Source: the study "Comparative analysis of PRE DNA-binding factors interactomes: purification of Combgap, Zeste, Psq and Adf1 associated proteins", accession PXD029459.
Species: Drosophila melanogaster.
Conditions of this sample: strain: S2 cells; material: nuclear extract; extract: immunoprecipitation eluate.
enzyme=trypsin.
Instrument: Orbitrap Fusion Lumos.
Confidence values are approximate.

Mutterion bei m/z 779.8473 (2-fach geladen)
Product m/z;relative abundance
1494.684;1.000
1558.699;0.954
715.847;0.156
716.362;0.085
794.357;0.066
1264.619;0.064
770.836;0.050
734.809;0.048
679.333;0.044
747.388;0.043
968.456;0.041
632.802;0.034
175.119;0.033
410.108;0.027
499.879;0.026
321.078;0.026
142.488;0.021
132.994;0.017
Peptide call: M[Oxidation]M[Oxidation]DLNKDEFIDR (confidence 0.90)
Chemical formula: C64H103N17O24S2; Calculated mass: 1557.6803 Da; Cleavages seen: 5 of 11; Order not shown by the fragments: L4-K6, E8-D11
Assignments: [(175.119, "y1"), (410.108, "b3"), (632.802, "y10++"), (679.333, "y5"), (770.836, "precursor-H2O++"), (794.357, "y6"), (1264.619, "y10")]